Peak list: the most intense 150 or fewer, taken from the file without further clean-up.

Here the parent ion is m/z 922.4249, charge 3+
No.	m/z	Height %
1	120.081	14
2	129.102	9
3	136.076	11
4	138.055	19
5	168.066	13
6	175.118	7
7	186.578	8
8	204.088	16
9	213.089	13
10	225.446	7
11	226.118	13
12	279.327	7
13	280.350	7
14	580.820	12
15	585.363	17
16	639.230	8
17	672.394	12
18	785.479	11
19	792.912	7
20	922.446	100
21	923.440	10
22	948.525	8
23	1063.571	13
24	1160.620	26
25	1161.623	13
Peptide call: MDETGMVHC[Carbamidomethyl]DTAVGTPDYISPEVLK, probability 0.90
Formula: C117H185N29O42S3 | Theoretical neutral mass: 2764.2394 Da | Error: +4.9 ppm | Share of listed intensity explained: 38% | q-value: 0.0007 | Species: Homo sapiens | Neutral mass: 2764.253 Da | Residues whose order the peaks leave open: M1-T11, A12-T15, D17-Y18, P21-K25
Peak labels: y1-H2O+ = 129.102, imm Y = 136.076, internal PD = 213.089, y10++ = 580.820, y5+ = 585.363, b11++ = 639.230, y6+ = 672.394, y7+ = 785.479, y9+ = 1063.571, y10+ = 1160.620, y10+ M+1 = 1161.623

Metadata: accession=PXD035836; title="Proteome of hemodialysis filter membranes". Taxonomy: Homo sapiens. Enzymatic digestion was performed using trypsin. Fragmentation by HCD.